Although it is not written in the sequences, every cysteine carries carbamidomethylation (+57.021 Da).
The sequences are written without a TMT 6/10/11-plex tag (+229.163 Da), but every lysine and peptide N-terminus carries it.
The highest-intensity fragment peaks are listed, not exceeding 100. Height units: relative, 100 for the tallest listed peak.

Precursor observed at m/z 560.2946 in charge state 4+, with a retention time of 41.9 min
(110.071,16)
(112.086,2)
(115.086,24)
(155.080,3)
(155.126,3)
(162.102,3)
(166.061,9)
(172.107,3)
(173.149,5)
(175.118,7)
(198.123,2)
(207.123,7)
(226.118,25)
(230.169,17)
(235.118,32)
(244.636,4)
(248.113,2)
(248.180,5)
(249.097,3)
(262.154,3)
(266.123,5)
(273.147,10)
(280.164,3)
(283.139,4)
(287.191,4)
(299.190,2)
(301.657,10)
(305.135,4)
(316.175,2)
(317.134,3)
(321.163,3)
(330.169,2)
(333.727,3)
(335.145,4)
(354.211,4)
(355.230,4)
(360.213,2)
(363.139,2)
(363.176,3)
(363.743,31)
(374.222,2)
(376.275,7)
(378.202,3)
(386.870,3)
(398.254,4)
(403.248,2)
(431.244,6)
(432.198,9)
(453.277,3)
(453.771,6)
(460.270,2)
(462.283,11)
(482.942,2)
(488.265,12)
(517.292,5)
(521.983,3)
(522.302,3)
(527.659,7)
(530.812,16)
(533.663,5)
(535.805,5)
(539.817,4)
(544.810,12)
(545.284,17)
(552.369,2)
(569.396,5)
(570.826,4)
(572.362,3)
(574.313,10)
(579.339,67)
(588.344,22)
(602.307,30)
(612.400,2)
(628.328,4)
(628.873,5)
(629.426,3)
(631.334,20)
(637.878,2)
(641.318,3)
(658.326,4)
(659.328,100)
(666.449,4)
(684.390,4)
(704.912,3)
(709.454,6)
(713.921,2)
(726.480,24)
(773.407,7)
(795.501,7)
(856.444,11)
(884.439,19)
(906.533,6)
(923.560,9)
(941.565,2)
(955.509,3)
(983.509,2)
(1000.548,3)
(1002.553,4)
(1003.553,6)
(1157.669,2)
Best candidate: GSGGGGGPQVPHQS[Phospho]PPKR (99%)
Modified residues: phosphorylation on S14
Chemical formula: C87[13C]8H155N28[15N]2O30P
Precursor error: +0.9 ppm
Backbone bonds with an ion: 13 of 17
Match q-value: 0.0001
Protein: Protein FAM53C (FAM53C, Q9NYF3)
Protein positions: 149-166
Neutral mass: 2237.149 Da
Matched peaks: y1 175.12, y3 629.43, y4 726.48, y4²⁺ 363.74, y7³⁺ 386.87, y8²⁺ 628.33, b1 287.19, b2 374.22, b3 431.24, b4 488.27, b5 545.28, b6 602.31, b7 659.33, b9 884.44, b10 983.51, y3-NH3 612.40, y4-NH3 709.45, y4-NH3²⁺ 355.23, y5-H3PO4 795.50, y5-H3PO4²⁺ 398.25, y6-H3PO4 923.56, y6-H3PO4²⁺ 462.28, y7-H3PO4²⁺ 530.81, y8-H3PO4 1157.67, y8-H3PO4²⁺ 579.34, y9-H3PO4²⁺ 628.87, b7-H2O 641.32, a3 403.25, a4 460.27, a5 517.29, a6 574.31, a7 631.33, a9 856.44, a10 955.51, int. GP 155.08, int. PQ-CO 198.12, int. PH-CO 207.12, int. PQ 226.12, int. PH 235.12, int. HQ 266.12, int. GPQ 283.14, int. PHQ 363.18, int. PPK 552.37, H immonium 110.07, R-NH3 immonium 112.09, whole tag 230.17

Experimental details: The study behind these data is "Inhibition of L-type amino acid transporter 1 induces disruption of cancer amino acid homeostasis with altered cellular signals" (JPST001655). The sample was obtained from Homo sapiens. Sample details: material: biliary tract cancer cells; strain: KKU-100; time: 15 min; extract: Fe(III)-IMAC phosphopeptide enrichment. enzyme=trypsin. Mass spectrometer used: Q Exactive.